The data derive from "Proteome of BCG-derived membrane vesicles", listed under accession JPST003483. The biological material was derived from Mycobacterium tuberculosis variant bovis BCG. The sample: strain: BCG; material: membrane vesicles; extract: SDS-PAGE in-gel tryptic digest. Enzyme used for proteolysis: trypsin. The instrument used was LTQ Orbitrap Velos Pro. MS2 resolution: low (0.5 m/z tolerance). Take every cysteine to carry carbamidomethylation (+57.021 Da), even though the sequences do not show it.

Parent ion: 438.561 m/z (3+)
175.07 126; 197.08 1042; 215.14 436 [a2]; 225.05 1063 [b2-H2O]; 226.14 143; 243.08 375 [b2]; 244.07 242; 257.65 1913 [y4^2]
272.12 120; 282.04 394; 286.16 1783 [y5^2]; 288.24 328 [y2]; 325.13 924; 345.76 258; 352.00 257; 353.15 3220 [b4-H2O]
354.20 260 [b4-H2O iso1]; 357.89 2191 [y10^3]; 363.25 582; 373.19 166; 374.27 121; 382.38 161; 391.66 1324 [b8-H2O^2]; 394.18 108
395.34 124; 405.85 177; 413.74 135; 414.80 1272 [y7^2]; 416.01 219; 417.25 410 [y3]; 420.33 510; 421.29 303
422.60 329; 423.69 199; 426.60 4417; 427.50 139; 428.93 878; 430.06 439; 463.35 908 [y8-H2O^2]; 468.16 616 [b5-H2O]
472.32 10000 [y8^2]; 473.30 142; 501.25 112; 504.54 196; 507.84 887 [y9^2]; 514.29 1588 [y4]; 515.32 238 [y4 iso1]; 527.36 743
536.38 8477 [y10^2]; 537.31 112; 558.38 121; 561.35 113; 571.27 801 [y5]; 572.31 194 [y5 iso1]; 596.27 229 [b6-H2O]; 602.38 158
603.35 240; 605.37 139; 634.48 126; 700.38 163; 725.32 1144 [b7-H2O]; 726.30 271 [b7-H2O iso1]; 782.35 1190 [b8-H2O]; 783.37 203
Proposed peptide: EIGADKEGPELR, probability 0.99
Calculated monoisotopic mass: 1312.6623 Da
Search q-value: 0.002
Measured neutral mass: 1312.661 Da
Residues whose order the peaks leave open: E1-I2, K6-E7, L11-R12